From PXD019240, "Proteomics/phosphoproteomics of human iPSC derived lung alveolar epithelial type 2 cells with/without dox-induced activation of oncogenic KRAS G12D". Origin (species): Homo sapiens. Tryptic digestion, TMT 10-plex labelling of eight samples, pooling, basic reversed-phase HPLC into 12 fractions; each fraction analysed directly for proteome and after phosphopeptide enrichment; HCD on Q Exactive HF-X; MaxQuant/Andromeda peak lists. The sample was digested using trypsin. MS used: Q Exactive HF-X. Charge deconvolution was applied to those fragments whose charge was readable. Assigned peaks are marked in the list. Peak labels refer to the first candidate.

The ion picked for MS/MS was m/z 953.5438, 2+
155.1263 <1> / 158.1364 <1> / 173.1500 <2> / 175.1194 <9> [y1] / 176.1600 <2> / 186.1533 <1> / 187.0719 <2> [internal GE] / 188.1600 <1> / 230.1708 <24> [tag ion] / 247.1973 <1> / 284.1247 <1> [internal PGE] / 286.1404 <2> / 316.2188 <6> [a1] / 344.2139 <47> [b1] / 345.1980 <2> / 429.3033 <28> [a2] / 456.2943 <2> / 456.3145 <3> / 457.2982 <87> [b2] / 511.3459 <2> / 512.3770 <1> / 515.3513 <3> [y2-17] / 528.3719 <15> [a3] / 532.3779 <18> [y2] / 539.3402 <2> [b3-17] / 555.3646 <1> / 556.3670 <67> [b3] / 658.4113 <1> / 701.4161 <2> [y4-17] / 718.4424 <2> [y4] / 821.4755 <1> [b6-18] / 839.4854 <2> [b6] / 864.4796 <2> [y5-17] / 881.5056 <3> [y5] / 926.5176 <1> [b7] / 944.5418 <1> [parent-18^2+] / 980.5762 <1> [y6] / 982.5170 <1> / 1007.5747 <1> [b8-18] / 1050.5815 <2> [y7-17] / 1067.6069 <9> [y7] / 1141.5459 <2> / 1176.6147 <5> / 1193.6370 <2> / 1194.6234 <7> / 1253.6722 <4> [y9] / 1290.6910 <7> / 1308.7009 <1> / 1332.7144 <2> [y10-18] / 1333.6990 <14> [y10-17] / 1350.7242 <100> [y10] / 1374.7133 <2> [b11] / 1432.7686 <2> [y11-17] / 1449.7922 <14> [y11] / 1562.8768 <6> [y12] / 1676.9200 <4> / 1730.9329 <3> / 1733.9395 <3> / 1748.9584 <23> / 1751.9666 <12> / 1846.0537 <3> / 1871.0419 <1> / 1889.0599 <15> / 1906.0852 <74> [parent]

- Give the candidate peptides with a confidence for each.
    (+229.16)-NLVPGESVYGEK(+229.16)R 99%

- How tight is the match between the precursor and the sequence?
  By calculation the m/z is 953.5436, which means an error of +0.3 ppm.

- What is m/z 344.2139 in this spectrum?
  That's b1 at m/z 344.2139, in other words the first residue (N), charge 1+.

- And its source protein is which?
  rRNA 2'-O-methyltransferase fibrillarin (FBL, P22087), residues 110 to 122.

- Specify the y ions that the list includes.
  y1, y2, y4, y5, y6, y7, y9, y10, y11 and y12.